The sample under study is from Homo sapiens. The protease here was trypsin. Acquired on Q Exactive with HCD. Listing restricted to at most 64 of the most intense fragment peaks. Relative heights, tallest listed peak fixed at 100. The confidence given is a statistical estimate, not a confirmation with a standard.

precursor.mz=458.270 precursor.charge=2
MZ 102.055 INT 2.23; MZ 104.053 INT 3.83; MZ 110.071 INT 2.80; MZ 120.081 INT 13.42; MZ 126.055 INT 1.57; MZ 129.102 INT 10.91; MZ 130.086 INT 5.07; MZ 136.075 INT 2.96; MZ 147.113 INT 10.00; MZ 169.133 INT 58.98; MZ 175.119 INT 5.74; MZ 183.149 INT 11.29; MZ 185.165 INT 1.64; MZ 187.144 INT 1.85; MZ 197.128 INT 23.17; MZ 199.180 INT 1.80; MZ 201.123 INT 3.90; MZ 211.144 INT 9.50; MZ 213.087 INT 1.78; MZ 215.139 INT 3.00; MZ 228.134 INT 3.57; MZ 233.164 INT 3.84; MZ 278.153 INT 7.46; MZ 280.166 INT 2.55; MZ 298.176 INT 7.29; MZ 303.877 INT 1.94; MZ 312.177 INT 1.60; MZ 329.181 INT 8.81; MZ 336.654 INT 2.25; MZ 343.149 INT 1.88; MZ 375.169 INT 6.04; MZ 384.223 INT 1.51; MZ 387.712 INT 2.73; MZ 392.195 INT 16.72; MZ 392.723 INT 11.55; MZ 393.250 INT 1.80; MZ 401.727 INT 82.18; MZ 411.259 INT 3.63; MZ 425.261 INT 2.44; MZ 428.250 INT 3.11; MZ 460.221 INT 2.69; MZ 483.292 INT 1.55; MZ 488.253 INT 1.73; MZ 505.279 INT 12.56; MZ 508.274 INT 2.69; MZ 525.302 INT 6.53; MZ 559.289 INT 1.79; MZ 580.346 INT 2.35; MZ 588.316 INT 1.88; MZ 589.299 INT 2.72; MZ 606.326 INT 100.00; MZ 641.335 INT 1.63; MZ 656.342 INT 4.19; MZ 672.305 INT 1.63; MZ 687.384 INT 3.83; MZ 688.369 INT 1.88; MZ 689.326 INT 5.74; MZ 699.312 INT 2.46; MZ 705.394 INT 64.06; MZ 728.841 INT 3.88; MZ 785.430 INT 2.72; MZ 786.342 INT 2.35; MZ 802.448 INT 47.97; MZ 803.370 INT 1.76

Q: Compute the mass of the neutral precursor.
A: 914.525 Da, calculated as (m/z − 1.00728) × 2.

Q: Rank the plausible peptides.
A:
1) IPVTLNMK (0.99)

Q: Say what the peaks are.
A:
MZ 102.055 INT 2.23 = ?; MZ 104.053 INT 3.83 = M immonium; MZ 110.071 INT 2.80 = ?; MZ 120.081 INT 13.42 = ?; MZ 126.055 INT 1.57 = ?; MZ 129.102 INT 10.91 = y1-H2O; MZ 130.086 INT 5.07 = y1-NH3; MZ 136.075 INT 2.96 = ?; MZ 147.113 INT 10.00 = y1; MZ 169.133 INT 58.98 = internal-PV-CO; MZ 175.119 INT 5.74 = ?; MZ 183.149 INT 11.29 = a2; MZ 185.165 INT 1.64 = ?; MZ 187.144 INT 1.85 = internal-TL-CO; MZ 197.128 INT 23.17 = internal-PV; MZ 199.180 INT 1.80 = ?; MZ 201.123 INT 3.90 = internal-VT; MZ 211.144 INT 9.50 = b2; MZ 213.087 INT 1.78 = ?; MZ 215.139 INT 3.00 = internal-TL; MZ 228.134 INT 3.57 = internal-LN; MZ 233.164 INT 3.84 = ?; MZ 278.153 INT 7.46 = y2; MZ 280.166 INT 2.55 = internal-PVT-H2O; MZ 298.176 INT 7.29 = internal-PVT; MZ 303.877 INT 1.94 = ?; MZ 312.177 INT 1.60 = ?; MZ 329.181 INT 8.81 = internal-TLN; MZ 336.654 INT 2.25 = ?; MZ 343.149 INT 1.88 = ?; MZ 375.169 INT 6.04 = y3-NH3; MZ 384.223 INT 1.51 = ?; MZ 387.712 INT 2.73 = ?; MZ 392.195 INT 16.72 = y3; MZ 392.723 INT 11.55 = y7-H2O^2+; MZ 393.250 INT 1.80 = b4-H2O; MZ 401.727 INT 82.18 = y7^2+; MZ 411.259 INT 3.63 = b4; MZ 425.261 INT 2.44 = ?; MZ 428.250 INT 3.11 = internal-VTLN; MZ 460.221 INT 2.69 = internal-TLNM; MZ 483.292 INT 1.55 = ?; MZ 488.253 INT 1.73 = y4-NH3; MZ 505.279 INT 12.56 = y4; MZ 508.274 INT 2.69 = ?; MZ 525.302 INT 6.53 = internal-PVTLN; MZ 559.289 INT 1.79 = ?; MZ 580.346 INT 2.35 = ?; MZ 588.316 INT 1.88 = y5-H2O; MZ 589.299 INT 2.72 = y5-NH3; MZ 606.326 INT 100.00 = y5; MZ 641.335 INT 1.63 = ?; MZ 656.342 INT 4.19 = internal-PVTLNM; MZ 672.305 INT 1.63 = ?; MZ 687.384 INT 3.83 = y6-H2O; MZ 688.369 INT 1.88 = y6-NH3; MZ 689.326 INT 5.74 = ?; MZ 699.312 INT 2.46 = ?; MZ 705.394 INT 64.06 = y6; MZ 728.841 INT 3.88 = ?; MZ 785.430 INT 2.72 = ?; MZ 786.342 INT 2.35 = ?; MZ 802.448 INT 47.97 = y7; MZ 803.370 INT 1.76 = ?